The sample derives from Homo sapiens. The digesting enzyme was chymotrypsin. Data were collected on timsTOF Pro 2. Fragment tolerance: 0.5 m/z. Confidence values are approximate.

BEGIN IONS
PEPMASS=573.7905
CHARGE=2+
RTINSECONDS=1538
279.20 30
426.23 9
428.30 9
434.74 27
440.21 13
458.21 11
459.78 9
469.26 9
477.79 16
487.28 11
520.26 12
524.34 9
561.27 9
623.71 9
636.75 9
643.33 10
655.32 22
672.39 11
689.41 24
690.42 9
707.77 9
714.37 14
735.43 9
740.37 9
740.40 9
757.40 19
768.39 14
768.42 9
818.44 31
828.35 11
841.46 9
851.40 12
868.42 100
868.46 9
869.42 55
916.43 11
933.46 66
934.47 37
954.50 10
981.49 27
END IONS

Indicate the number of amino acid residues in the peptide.
Residue count: 11.

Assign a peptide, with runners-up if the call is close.
GGVDEKGPQLF
ID confidence: 0.99

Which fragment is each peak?
y2 279.20 | b5-H2O 440.21 | b5 458.21 | y4-NH3 487.28 | y5 561.27 | b7 643.33 | y6-NH3 672.39 | y6 689.41 | y6 13C 690.42 | b8 740.40 | y7 818.44 | b9-NH3 851.40 | b9 868.42 | y8-NH3 916.43 | y8 933.46 | y8 13C 934.47 | b10 981.49

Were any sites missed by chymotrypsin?
Cleavage was missed after L10, for a total of 1.

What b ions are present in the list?
b5, b7, b8, b9 and b10.